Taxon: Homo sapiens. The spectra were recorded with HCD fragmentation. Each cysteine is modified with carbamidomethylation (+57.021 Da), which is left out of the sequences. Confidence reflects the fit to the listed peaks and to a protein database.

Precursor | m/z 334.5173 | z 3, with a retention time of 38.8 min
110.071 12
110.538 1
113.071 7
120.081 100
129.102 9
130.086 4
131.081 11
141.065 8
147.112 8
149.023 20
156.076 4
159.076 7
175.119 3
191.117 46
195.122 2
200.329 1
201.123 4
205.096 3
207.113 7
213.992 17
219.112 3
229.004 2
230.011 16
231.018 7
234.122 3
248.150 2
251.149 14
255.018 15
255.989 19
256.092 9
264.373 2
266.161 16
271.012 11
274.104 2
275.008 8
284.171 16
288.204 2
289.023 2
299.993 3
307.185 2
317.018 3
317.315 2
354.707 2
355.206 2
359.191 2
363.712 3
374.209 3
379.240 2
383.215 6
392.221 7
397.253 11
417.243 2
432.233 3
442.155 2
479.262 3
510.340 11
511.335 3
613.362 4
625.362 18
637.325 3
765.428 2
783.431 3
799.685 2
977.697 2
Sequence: AFGTDILHK 99%
Mods: none
Calculated monoisotopic mass: 1000.5342 Da
Precursor mass error: -4.1 ppm
Cleavages seen: 7 of 8
Protein: Bifunctional coenzyme A synthase (COASY, Q13057)
Residues: 409-417
Species: Homo sapiens
Fragment assignments:
* 110.071 = immonium H
* 120.081 = immonium F
* 129.102 = y(1)-H2O
* 130.086 = y(1)-NH3
* 131.081 = internal GT-CO
* 141.065 = internal GT-H2O
* 147.112 = y(1)
* 159.076 = internal GT
* 191.117 = a(2)
* 205.096 = internal FG
* 219.112 = b(2)
* 251.149 = internal LH
* 256.092 = internal GTD-H2O
* 266.161 = y(2)-H2O
* 274.104 = internal GTD
* 284.171 = y(2)
* 354.707 = y(6)-H2O++
* 363.712 = y(6)++
* 383.215 = y(7)-H2O++
* 392.221 = y(7)++
* 397.253 = y(3)
* 479.262 = internal DILH
* 510.340 = y(4)
* 625.362 = y(5)
* 765.428 = y(7)-H2O
* 783.431 = y(7)